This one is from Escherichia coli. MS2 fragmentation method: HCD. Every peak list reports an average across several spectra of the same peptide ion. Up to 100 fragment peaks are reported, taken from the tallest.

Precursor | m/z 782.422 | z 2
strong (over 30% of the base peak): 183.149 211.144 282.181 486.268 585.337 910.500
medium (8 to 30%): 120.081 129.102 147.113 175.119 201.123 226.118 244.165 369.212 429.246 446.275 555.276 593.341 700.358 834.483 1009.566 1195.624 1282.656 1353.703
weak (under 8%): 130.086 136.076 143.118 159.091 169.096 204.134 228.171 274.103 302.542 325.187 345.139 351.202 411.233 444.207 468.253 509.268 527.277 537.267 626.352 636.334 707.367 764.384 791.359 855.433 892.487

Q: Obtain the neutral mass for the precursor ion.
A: First m/z − 1.00728, then × 2: 1562.829 Da.

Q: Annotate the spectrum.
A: 147.113: y1, 204.134: y2, 429.246: y4, 486.268: y5, 585.337: y6, 700.358: y7, 910.500: y9, 1009.566: y10, 1195.624: y12, 1282.656: y13, 1353.703: y14, 211.144: b2, 282.181: b3, 369.212: b4, 555.276: b6, 129.102: y1-18, 130.086: y1-17, 411.233: y4-18, 892.487: y9-18, 351.202: b4-18, 537.267: b6-18, 636.334: b7-18, 183.149: a2, 527.277: a6, 226.118: int(PQ), 274.103: int(SGE), 345.139: int(ASGE)

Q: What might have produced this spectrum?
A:
* PLASGEVPLDVGPQGK [0.99]

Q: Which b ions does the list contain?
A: b2, b3, b4 and b6.